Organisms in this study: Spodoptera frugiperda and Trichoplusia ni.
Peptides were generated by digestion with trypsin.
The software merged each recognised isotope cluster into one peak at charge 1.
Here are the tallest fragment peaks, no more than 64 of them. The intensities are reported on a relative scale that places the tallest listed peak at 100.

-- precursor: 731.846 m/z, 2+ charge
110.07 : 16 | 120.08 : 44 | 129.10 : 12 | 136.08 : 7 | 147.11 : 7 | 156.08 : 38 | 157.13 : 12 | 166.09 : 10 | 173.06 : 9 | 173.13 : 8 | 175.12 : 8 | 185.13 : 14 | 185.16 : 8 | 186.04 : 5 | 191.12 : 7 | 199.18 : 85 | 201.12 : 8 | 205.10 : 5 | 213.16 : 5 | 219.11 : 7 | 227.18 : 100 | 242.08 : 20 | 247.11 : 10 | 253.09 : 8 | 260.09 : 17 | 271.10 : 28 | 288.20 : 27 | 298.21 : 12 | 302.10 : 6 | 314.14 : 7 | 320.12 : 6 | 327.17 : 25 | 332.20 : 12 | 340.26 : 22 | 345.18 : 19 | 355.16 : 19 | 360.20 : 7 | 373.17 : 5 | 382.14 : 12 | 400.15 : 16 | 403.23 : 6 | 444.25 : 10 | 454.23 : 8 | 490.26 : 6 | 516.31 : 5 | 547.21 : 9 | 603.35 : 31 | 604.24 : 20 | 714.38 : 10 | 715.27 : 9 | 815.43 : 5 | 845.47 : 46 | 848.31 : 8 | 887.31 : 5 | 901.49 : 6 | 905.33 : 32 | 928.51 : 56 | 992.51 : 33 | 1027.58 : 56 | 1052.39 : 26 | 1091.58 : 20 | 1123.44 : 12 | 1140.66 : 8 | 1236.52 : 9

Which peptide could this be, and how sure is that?
* LLLAFGDEGFEDH	99%

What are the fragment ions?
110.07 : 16 imm H | 120.08 : 44 imm F | 129.10 : 12 unknown | 136.08 : 7 unknown | 147.11 : 7 unknown | 156.08 : 38 y1 | 157.13 : 12 internal LA-CO | 166.09 : 10 unknown | 173.06 : 9 internal GD | 173.13 : 8 unknown | 175.12 : 8 unknown | 185.13 : 14 internal LA | 185.16 : 8 unknown | 186.04 : 5 unknown | 191.12 : 7 internal AF-CO | 199.18 : 85 a2 | 201.12 : 8 unknown | 205.10 : 5 internal FG | 213.16 : 5 unknown | 219.11 : 7 internal AF | 227.18 : 100 b2 | 242.08 : 20 unknown | 247.11 : 10 unknown | 253.09 : 8 y2-H2O | 260.09 : 17 unknown | 271.10 : 28 y2 | 288.20 : 27 unknown | 298.21 : 12 internal LLA | 302.10 : 6 internal GDE | 314.14 : 7 unknown | 320.12 : 6 internal FGD | 327.17 : 25 unknown | 332.20 : 12 internal LAF | 340.26 : 22 b3 | 345.18 : 19 unknown | 355.16 : 19 unknown | 360.20 : 7 unknown | 373.17 : 5 unknown | 382.14 : 12 y3-H2O | 400.15 : 16 y3 | 403.23 : 6 unknown | 444.25 : 10 unknown | 454.23 : 8 unknown | 490.26 : 6 unknown | 516.31 : 5 unknown | 547.21 : 9 y4 | 603.35 : 31 unknown | 604.24 : 20 y5 | 714.38 : 10 unknown | 715.27 : 9 y6-H2O | 815.43 : 5 unknown | 845.47 : 46 unknown | 848.31 : 8 y7 | 887.31 : 5 y8-H2O | 901.49 : 6 unknown | 905.33 : 32 y8 | 928.51 : 56 unknown | 992.51 : 33 unknown | 1027.58 : 56 unknown | 1052.39 : 26 y9 | 1091.58 : 20 unknown | 1123.44 : 12 y10 | 1140.66 : 8 unknown | 1236.52 : 9 y11

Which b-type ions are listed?
b2 and b3.

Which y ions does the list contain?
y1, y2, y3, y4, y5, y7, y8, y9, y10 and y11.

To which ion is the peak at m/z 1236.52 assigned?
The ion observed at m/z 1236.52 is y11. It represents the last 11 residues (LAFGDEGFEDH), charge 1+.